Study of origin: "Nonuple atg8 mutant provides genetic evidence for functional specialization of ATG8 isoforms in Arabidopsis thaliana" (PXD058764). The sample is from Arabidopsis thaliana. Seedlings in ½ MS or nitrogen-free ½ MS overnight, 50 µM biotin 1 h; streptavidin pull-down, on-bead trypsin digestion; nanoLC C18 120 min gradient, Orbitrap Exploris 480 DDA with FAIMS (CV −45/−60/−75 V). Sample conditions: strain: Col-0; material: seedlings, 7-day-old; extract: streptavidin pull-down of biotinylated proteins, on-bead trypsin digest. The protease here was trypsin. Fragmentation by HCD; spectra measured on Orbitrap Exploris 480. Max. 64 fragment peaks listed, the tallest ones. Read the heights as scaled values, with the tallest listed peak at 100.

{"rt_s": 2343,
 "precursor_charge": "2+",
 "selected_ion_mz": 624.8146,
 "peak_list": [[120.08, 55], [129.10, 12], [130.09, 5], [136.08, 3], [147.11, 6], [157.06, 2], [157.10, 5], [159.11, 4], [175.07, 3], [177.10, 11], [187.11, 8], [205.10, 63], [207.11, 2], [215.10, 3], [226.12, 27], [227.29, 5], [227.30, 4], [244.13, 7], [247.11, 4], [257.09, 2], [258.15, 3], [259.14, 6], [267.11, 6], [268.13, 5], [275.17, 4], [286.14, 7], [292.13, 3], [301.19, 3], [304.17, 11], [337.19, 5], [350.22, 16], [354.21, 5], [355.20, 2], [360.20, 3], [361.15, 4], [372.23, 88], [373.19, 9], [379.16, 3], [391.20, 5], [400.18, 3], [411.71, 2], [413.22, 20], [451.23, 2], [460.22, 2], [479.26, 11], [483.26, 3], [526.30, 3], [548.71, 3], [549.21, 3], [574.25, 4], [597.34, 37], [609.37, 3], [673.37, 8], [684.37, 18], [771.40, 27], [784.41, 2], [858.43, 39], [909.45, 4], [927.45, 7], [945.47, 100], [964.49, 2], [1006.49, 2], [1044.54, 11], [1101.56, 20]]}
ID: FGVSSSSPQPQK (confidence 99%)
Mods: none; Molecular formula: C54H85N15O19; Calculated monoisotopic mass: 1247.6146 Da; Precursor mass error: +0.0 ppm; Share of listed intensity explained: 80%; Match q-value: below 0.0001; Residues the ladder does not order: P8-Q9
What each peak is:
y1 +K	147.11
y2 +Q	275.17
y3 +P	372.23
y5 +PQ	597.34
y6 +S	684.37
y7 +S	771.40
y8 +S	858.43
y9 +S	945.47
y10 +V	1044.54
y11 +G	1101.56
b2 +FG	205.10
b3 +V	304.17
b4 +S	391.20
y1-H2O	129.10
y1-NH3	130.09
y2-NH3	258.15
y3-H2O	354.21
y3-NH3	355.20
y4-NH3	483.26
y9-H2O	927.45
b4-H2O	373.19
b5-H2O	460.22
a2	177.10
int(SS-H2O)	157.06
int(GV)	157.10
int(VS-CO)	159.11
int(SS)	175.07
int(VS)	187.11
int(PQ)	226.12
int(GVS)	244.13
int(SSPQ)	400.18
int(PQPQ)	451.23
Imm-F	120.08